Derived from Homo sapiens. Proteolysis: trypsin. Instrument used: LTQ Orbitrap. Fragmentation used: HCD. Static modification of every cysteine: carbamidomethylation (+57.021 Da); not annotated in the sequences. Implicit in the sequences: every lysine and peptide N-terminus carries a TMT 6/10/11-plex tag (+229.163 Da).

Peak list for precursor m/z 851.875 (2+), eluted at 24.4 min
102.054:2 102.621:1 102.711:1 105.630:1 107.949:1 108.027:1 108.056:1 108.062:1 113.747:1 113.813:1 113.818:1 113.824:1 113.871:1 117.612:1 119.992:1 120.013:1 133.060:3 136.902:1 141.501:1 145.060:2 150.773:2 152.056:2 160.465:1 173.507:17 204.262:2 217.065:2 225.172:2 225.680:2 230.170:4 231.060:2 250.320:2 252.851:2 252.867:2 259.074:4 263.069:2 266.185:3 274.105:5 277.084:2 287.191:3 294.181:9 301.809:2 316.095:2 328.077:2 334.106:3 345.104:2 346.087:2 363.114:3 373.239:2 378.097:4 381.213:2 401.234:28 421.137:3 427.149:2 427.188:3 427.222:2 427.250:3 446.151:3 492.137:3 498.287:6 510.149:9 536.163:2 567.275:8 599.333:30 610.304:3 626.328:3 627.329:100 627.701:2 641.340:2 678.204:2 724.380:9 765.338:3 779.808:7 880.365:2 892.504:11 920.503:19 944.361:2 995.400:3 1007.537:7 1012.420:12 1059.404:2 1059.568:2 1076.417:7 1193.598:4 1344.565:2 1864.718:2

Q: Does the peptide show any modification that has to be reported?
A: Yes (oxidation on M11).

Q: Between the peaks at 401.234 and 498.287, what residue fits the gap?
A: The gap equals 97.053 and corresponds to proline (P), which has a residue mass of 97.053.

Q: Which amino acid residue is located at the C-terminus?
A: Asparagine (N).

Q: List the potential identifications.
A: GNPEPPVSGEM(ox)DDN
Confidence: high, 99%
Other candidates: none

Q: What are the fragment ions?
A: 102.054: imm(E) | 133.060: y1 | 145.060: internal SG | 230.170: tag ion | 231.060: y2-NH3 | 259.074: internal EM(ox)-H2O | 263.069: internal M(ox)D | 274.105: internal SGE | 277.084: internal EM(ox) | 287.191: b1 | 294.181: internal PPV | 316.095: internal GEM(ox)-H2O | 334.106: internal GEM(ox) | 345.104: y3-H2O | 346.087: y3-NH3 | 363.114: y3 | 373.239: a2 | 378.097: internal M(ox)DD | 381.213: internal PPVS | 401.234: b2 | 421.137: internal SGEM(ox) | 446.151: y4-CH4SO | 492.137: y4-H2O | 498.287: b3 | 510.149: y4 | 567.275: internal PPVSGE | 599.333: a4 | 610.304: b4-NH3 | 627.329: b4 | 678.204: y6-H2O | 724.380: b5 | 892.504: a7 | 920.503: b7 | 1007.537: b8 | 1012.420: y10-CH4SO | 1076.417: y10 | 1193.598: b10

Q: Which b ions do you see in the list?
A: b1, b2, b3, b4, b5, b7, b8 and b10.

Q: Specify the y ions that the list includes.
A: y1, y3, y4 and y10.

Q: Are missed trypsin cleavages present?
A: No missed cleavages.

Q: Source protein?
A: Fibrillin-1 (FBN1, P35555), residues 2695 to 2708.